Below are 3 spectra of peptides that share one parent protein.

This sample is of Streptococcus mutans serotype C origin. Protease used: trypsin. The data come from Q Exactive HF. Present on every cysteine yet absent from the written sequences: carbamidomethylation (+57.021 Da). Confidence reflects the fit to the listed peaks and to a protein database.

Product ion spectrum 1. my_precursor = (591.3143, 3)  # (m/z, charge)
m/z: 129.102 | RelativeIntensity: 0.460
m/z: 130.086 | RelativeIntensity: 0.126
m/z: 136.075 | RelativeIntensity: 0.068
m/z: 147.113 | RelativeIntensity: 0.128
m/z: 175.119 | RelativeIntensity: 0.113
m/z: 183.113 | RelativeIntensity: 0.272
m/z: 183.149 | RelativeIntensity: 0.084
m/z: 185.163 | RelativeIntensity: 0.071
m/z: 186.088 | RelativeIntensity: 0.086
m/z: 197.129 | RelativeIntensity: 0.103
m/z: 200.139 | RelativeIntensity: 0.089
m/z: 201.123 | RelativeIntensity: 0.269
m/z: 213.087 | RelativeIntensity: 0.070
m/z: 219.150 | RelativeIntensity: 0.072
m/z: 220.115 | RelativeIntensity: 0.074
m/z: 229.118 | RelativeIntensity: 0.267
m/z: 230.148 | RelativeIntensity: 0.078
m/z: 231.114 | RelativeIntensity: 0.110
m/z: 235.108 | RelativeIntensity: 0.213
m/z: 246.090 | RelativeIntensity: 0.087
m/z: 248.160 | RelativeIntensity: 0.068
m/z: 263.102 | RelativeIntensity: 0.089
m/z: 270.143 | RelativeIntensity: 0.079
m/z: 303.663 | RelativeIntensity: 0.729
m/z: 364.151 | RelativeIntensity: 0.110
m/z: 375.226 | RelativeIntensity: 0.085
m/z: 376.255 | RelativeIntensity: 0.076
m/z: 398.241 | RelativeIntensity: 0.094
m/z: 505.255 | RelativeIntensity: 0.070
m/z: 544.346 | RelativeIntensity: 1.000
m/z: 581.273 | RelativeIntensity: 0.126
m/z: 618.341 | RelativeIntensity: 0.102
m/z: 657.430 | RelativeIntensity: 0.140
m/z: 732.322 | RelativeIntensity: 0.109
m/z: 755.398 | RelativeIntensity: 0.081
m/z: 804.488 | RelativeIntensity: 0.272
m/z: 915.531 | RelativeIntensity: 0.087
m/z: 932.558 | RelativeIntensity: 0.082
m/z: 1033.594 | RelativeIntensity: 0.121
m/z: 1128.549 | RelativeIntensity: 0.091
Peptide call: LDFTDFTQFLPATKK [firm]
Fragment assignments:
129.102  y1-H2O
130.086  y1-NH3
147.113  y1
201.123  a2
229.118  b2
270.143  int PAT
364.151  int DFT
376.255  y3
398.241  int PATK
544.346  y5
657.430  y6
915.531  y8-NH3
932.558  y8
1033.594  y9

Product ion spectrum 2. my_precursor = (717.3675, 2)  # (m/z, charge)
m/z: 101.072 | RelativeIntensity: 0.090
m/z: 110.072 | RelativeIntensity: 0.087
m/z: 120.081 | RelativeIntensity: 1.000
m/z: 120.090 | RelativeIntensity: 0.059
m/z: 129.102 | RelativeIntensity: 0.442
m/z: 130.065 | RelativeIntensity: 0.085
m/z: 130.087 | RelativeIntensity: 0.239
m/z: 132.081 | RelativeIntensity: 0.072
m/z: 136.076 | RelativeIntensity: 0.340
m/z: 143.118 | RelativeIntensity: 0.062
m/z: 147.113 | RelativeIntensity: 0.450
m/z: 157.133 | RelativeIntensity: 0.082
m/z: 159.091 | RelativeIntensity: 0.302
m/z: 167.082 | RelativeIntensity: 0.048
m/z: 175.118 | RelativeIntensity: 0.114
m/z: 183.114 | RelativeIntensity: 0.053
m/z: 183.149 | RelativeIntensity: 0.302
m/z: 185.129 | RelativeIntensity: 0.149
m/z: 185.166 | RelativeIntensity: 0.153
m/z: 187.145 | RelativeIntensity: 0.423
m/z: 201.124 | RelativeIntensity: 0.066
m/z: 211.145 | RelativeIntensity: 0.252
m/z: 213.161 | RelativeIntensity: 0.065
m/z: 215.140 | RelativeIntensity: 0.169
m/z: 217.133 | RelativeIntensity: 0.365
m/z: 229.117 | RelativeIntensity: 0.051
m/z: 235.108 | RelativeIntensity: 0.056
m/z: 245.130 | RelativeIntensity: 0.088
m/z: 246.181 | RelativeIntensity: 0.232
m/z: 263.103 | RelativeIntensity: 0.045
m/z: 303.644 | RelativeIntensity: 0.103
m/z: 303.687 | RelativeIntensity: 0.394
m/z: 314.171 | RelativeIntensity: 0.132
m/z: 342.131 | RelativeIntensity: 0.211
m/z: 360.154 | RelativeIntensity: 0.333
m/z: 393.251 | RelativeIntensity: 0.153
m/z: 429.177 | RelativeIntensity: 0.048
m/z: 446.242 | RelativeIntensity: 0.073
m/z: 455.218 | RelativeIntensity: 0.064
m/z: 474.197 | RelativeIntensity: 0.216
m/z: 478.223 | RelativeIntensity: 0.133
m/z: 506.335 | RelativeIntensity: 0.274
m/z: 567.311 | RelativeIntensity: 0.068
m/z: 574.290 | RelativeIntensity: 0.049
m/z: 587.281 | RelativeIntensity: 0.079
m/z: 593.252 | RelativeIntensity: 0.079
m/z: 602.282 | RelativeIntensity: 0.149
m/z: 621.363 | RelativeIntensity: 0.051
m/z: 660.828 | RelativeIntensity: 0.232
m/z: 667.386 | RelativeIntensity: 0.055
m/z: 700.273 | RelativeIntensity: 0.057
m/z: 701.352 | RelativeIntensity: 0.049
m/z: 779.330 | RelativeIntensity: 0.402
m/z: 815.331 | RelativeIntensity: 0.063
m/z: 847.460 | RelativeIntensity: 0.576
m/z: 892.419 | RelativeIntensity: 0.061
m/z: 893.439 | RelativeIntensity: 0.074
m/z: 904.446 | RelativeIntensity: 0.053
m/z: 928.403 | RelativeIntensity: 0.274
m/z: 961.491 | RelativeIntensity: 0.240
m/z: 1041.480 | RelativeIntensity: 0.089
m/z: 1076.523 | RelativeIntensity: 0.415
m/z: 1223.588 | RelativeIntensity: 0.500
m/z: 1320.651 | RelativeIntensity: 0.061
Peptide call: LPFDNPEDLFVK [firm]
Fragment assignments:
120.081  imm(F)
129.102  y1-H2O
130.087  y1-NH3
147.113  y1
183.149  a2
201.124  int DL-CO
211.145  b2
217.133  int PF-CO
229.117  int DL
235.108  int FD-CO
245.130  int PF
246.181  y2
263.103  int FD
342.131  int PED
360.154  int PFD
393.251  y3
474.197  int PFDN
506.335  y4
587.281  b5
602.282  int PEDLF
621.363  y5
660.828  y11²⁺
701.352  int PEDLFV
847.460  y7
928.403  b8
961.491  y8
1041.480  b9
1076.523  y9
1223.588  y10
1320.651  y11

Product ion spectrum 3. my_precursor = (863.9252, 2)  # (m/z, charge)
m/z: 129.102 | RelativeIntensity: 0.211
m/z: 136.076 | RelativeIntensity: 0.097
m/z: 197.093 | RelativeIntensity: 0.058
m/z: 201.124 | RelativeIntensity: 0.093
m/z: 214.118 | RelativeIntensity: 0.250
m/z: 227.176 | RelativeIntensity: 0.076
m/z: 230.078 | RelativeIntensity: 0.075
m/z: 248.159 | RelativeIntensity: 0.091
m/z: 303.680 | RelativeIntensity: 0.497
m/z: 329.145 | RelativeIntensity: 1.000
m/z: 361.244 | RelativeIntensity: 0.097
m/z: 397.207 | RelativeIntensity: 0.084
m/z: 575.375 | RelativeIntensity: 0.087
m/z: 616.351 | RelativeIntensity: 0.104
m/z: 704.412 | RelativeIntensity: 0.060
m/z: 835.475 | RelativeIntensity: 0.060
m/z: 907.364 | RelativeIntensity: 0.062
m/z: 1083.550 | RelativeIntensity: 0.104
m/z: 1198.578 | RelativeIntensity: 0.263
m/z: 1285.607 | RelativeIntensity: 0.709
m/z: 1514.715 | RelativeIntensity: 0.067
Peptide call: VNDISDSEYETLLTK [firm]
Fragment assignments:
129.102  y1-H2O
136.076  imm(Y)
197.093  b2-NH3
201.124  int IS
214.118  b2
227.176  int LL
230.078  int ND
248.159  y2
329.145  b3
361.244  y3
575.375  y5
704.412  y6
1083.550  y9
1198.578  y10
1285.607  y11

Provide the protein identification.
3'-5' exonuclease DinG (dinG, A0AAX1K382).

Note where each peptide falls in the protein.
LDFTDFTQFLPATKK (583-597), VNDISDSEYETLLTK (646-660), LPFDNPEDLFVK (745-756).

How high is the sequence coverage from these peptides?
42 of 842 amino acid residues (5%).